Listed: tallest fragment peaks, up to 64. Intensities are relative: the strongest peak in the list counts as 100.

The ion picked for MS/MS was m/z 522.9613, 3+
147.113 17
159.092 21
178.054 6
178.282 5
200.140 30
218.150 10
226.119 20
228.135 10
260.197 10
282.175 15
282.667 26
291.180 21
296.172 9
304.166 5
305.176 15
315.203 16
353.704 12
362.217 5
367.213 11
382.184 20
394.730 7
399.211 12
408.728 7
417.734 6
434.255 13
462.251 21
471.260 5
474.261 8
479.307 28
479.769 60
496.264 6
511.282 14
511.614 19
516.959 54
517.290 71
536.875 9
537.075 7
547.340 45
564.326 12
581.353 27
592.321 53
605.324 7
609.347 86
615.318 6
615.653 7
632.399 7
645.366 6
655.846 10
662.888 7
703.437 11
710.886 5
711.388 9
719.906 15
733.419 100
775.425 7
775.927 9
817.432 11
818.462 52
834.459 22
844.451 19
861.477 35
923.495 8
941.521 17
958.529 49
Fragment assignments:
- 147.113: y1
- 159.092: immonium W
- 226.119: int. PQ
- 296.172: b5-H2O++
- 305.176: b5++
- 353.704: b6++
- 367.213: y5++
- 382.184: b3-NH3
- 399.211: b3
- 408.728: b7-H2O++
- 417.734: b7++
- 434.255: y3
- 471.260: y7-NH3++
- 479.769: y7++
- 496.264: b4
- 516.959: precursor-H2O+++
- 517.290: precursor-NH3+++
- 547.340: y4
- 581.353: a5
- 592.321: b5-NH3
- 609.347: b5
- 645.366: b10++
- 662.888: y10++
- 710.886: b11++
- 711.388: b11++ 13C
- 719.906: y11++
- 733.419: y5
- 817.432: b7-NH3
- 834.459: b7
- 844.451: y6-NH3
- 861.477: y6
- 958.529: y7
Possible sequences:
  QNRPIPQWIRMK (99%)
Mods: none; Molecular formula: C70H115N23O16S; Error: +0.5 ppm; Bond coverage: 11 of 11; Measured neutral mass: 1565.862 Da; Stretches of unproven order: none

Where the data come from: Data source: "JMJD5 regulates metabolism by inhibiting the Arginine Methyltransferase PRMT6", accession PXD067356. The study covers Homo sapiens and Mus musculus. Conditions of this sample: genotype: JMJD5 catalytically dead mutant. Enzyme used for proteolysis: trypsin. MS2 spectra: HCD, acquired on Orbitrap Fusion Lumos.